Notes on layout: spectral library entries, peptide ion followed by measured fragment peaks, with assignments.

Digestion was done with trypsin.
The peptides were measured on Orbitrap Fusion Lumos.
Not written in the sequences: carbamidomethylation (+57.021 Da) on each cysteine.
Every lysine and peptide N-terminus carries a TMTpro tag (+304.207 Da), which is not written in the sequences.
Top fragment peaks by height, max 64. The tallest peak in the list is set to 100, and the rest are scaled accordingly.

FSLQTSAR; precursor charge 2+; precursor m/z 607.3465
175.118 17 y1
221.084 12
225.042 24
226.816 17
226.831 5
229.129 4 y2-NH3
230.170 7
239.094 24
281.051 3
295.103 5
299.061 14
305.214 5 cleaved tag
312.166 2
313.113 3
316.161 3 y3-NH3
317.698 2
323.224 2
329.183 2 internal-SLQ
333.188 2 y3
353.144 2
355.069 2
417.208 2 y4-NH3
424.287 4 a1
432.251 3
434.235 3 y4
451.320 8
452.283 8 b1
464.262 7
464.766 8
520.302 2
524.784 2
532.339 3
538.280 2
539.314 12 b2
562.294 4 y5
582.360 3
585.330 3
598.340 6 precursor-H2O++
624.403 3 a3
652.398 16 b3
669.427 2
675.380 3 y6
745.352 2
752.462 2 a4
762.406 12 y7
780.456 9 b4
789.445 2
829.453 2
829.957 2
832.456 2
881.507 4 b5
909.477 4
950.525 3 b6-H2O
968.538 2 b6
981.507 6
984.518 8
992.519 2
1035.523 13
1040.544 8
1041.543 12
1052.545 100
1056.553 43
1058.564 80
1155.837 2
Confidence in the match: confident

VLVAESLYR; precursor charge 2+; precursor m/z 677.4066
175.119 12 y1
204.100 2
226.815 21
226.832 12
230.170 5
233.180 4
303.146 2
305.215 6 cleaved tag
321.156 6 y2-NH3
323.225 3
325.238 2
344.241 2
344.742 2
376.288 5 a1
387.434 2
404.282 14 b1
409.718 2
418.299 2
451.320 15
452.281 2
508.802 2
517.367 7 b2
523.284 2
538.298 13 y4
562.350 2
616.436 8 b3
682.392 4
687.474 4 b4
688.476 6
738.375 4 y6
739.381 4
759.959 2
777.411 3
816.518 6 b5
817.522 6
837.443 2 y7
838.451 7
854.457 2
885.534 2 b6-H2O
886.537 5
903.551 2 b6
904.550 6
950.532 7 y8
951.529 15
999.621 4
1017.635 2
1050.600 3
1122.635 7
1176.645 10
1192.671 13
1193.672 100
1196.677 6
1197.680 41
1199.691 47
1221.670 9
1224.670 2
1227.702 2
1228.684 6
Confidence in the match: confident

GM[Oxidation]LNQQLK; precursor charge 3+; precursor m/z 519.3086
149.045 13
167.055 21
221.085 4
223.064 4
225.043 5
226.822 14
239.095 10
246.156 16
281.051 17
285.009 3
299.062 100
305.214 4 cleaved tag
341.018 3
344.146 3
344.976 30
355.070 10
359.028 25
360.103 5
362.236 7 b1
368.702 3
372.141 5
406.262 3
415.036 20
417.277 1
418.298 3
429.088 3
432.731 3
445.272 4 b2-CH4SO
451.320 22 y1
491.350 2
509.271 16 b2
532.384 2
564.404 13 y2
594.357 2 a3
619.410 1
622.356 4 b3
672.396 2 b4-CH4SO
675.434 2 y3-NH3
692.460 3 y3
730.822 1
736.396 3 b4
745.446 1
790.460 1
791.465 5
792.470 8
859.452 2
864.455 1 b5
875.474 3
876.483 15
879.494 1
880.484 6
882.499 8
904.469 2
1156.040 1
Confidence in the match: confident

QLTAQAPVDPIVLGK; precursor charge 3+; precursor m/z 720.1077
169.133 6 internal-PV-CO
183.149 16 internal-PI-CO
185.164 2
197.128 3 internal-PV
200.103 6 internal-AQ
211.143 17 internal-PI
213.086 3 internal-DP
226.816 6
226.832 2
230.169 3
233.180 2
240.170 1
298.175 2
305.214 4 cleaved tag
310.211 12 internal-PIV
312.154 49 internal-PVD
315.200 10
324.205 5
326.170 10 internal-DPI
350.719 17
359.724 5
383.191 12 internal-APVD
409.207 5 internal-PVDP
414.748 3
423.753 8
425.238 5 internal-VDPI
433.273 14 b1
451.320 16 y1
459.272 26
494.296 4
507.339 4
507.798 3
508.341 100 y2
518.361 2 a2
522.290 7 internal-PVDPI
546.357 18 b2
591.842 1
614.352 2
621.363 3 internal-PVDPIV
621.424 61 y3
629.393 6 b3-H2O
647.404 25 b3
663.372 4
663.873 4
690.445 2 a4
700.429 3 b4-H2O
718.440 22 b4
735.467 5
818.503 6 a5
833.575 4 y5
846.499 44 b5
873.543 3
889.539 4 a6
899.525 2 b6-H2O
900.510 3 b6-NH3
916.536 2
917.536 78 b6
930.628 16 y6
1045.655 3 y7
1085.660 1 a8
1113.655 9 b8
1211.663 1 b9-NH3
1228.683 22 b9
1241.778 2 y9
Confidence in the match: confident

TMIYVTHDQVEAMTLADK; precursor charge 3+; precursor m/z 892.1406
210.025 10
226.815 13
226.831 6
227.102 6
230.170 20
233.178 7
253.093 11 internal-HD
285.039 6
305.214 20 cleaved tag
323.224 7
354.140 11 internal-THD
381.151 7 internal-HDQ
388.288 8
390.303 7
406.262 9 b1
418.298 37
444.741 11
451.320 69 y1
482.199 6 internal-THDQ
520.769 8
532.341 16
533.345 18
537.303 17 b2
539.129 8
548.335 17 y2-H2O
566.347 41 y2
566.812 8 b7-H2O++
575.815 11 b7++
633.329 81 b8++
637.384 60 y3
641.842 42
646.427 42
650.385 47 b3
662.379 85
683.361 29
697.358 100 b9++
732.894 20
746.892 43 b10++
750.468 33 y4
758.509 8
759.512 72
811.413 50 b11++
813.449 51 b4
846.931 38 b12++
847.433 43 b12++ iso1
851.514 47 y5
874.547 33
875.531 77
888.473 34
912.523 46 b5
912.953 8
953.970 16 b14-H2O++
968.465 8
982.557 26 y6
995.553 18 b6-H2O
1013.563 39 b6
1053.591 26 y7
1115.531 6
1182.635 27 y8
1257.658 9
1258.150 17
1281.702 12 y9
1283.536 9
1301.549 7
Confidence in the match: confident